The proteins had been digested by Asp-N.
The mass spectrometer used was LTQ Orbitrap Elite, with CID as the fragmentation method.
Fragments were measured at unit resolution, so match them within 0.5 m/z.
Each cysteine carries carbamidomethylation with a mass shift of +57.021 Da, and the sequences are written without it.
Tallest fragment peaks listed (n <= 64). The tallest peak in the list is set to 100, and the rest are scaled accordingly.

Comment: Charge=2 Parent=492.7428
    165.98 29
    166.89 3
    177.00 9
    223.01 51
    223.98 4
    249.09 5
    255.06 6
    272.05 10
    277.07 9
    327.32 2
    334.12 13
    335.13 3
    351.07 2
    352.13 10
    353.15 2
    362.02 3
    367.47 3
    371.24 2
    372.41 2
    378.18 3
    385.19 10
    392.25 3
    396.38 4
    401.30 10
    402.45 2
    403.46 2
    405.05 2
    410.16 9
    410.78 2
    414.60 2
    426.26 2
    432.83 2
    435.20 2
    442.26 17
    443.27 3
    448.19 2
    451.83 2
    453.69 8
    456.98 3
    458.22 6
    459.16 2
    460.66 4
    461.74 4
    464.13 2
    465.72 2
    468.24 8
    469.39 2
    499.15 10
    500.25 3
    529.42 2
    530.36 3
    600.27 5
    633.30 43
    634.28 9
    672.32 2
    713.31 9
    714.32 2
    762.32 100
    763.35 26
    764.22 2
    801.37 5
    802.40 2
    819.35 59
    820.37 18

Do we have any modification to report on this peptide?
No reportable modification.

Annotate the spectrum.
165.98 y1, 223.01 y2, 352.13 y3, 499.15 y4, 600.27 y5, 713.31 y6, 435.20 y7 2+, 272.05 b2, 385.19 b3, 633.30 b5, 762.32 b6, 819.35 b7, 410.16 b7 2+, 334.12 y3-H2O, 255.06 b2-NH3, 468.24 b4-H2O, 801.37 b7-H2O, 458.22 a4, 353.15 y3 iso1, 469.39 b4-H2O iso1, 500.25 y4 iso1, 634.28 b5 iso1, 714.32 y6 iso1, 763.35 b6 iso1, 820.37 b7 iso1

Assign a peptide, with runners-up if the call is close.
DRLTFEGF
Estimated confidence: 0.99